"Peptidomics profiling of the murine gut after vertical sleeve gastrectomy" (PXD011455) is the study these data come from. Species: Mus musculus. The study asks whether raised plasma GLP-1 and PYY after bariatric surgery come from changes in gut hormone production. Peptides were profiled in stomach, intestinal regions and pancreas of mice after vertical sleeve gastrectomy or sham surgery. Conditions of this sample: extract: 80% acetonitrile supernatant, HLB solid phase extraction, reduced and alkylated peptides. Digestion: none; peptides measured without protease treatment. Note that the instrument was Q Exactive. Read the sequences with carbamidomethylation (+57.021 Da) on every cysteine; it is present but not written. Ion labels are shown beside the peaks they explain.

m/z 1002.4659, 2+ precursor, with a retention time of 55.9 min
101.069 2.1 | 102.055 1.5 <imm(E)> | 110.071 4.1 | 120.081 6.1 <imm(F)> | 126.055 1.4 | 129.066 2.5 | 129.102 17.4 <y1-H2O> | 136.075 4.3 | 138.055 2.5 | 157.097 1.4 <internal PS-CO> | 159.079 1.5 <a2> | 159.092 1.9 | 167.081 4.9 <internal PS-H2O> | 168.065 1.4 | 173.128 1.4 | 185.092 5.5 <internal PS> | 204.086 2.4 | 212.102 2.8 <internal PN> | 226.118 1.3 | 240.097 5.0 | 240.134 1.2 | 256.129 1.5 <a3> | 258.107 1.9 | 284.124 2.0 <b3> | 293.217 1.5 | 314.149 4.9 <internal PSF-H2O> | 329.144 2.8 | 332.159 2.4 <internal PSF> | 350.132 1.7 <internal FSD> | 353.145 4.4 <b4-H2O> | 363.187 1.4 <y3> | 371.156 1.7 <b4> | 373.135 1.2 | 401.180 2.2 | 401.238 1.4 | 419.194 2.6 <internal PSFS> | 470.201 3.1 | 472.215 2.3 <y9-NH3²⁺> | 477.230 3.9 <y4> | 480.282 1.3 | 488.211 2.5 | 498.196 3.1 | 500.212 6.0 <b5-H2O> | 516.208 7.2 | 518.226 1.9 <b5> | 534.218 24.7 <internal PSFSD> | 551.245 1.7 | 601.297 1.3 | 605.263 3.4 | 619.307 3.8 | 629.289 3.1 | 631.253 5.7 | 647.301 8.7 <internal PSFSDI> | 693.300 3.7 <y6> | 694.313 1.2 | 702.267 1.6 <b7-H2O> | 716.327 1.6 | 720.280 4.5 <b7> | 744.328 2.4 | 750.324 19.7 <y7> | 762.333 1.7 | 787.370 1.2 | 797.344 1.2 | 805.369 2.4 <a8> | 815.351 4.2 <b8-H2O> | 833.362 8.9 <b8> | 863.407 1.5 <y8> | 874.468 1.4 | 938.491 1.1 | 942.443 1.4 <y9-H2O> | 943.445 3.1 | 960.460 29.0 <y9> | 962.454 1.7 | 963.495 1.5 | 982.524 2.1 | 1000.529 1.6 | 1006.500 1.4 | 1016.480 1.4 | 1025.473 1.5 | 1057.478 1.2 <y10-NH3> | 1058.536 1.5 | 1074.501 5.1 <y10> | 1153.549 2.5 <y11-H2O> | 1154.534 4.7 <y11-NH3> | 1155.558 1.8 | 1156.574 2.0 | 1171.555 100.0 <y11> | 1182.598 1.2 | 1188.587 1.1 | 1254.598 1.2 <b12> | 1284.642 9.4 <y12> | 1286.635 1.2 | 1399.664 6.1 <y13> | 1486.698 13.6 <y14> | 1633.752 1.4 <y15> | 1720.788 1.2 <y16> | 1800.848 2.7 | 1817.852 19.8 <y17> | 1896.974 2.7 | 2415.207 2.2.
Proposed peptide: DAPSFSDIPNPIGSENSEK
Probability correct: 99%
Modified residues: none; Theoretical neutral mass: 2002.9120 Da; Mass error: +2.6 ppm; Explained intensity: 75%; Bond coverage: 14 of 18; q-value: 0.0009; Species: Bos taurus; Measured neutral mass: 2002.917 Da; Residues whose order the peaks leave open: D1-A2, S14-E15, S17-K19